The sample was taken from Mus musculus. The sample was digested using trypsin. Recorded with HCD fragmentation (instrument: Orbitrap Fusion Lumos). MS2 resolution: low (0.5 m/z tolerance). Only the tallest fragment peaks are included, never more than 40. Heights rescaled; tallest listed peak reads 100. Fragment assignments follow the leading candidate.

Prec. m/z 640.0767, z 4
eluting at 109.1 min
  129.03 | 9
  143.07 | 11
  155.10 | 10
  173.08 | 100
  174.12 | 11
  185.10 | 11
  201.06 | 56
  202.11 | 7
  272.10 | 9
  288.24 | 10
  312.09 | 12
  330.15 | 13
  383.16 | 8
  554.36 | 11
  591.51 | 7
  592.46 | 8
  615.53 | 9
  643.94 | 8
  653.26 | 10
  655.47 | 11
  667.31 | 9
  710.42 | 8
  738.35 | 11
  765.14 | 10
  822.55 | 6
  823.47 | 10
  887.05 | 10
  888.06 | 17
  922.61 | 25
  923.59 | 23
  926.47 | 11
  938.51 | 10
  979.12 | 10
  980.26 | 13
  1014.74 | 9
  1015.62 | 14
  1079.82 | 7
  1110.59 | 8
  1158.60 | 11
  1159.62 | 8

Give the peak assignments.
173.08,a2
201.06,b2
288.24,y2
312.09,b3-H2O
330.15,b3
383.16,b4-H2O
554.36,y4
615.53,y16^3
643.94,y11^2
653.26,y17^3
667.31,y5
738.35,y6
765.14,y13^2
887.05,y15^2
922.61,y16^2
926.47,y8
979.12,y17^2
1014.74,y18^2
1158.60,y10
1159.62,y10 13C

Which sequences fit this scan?
SLEAEALAEDIEKTMSTALHELR
Match confidence: 0.99
Next best: nothing close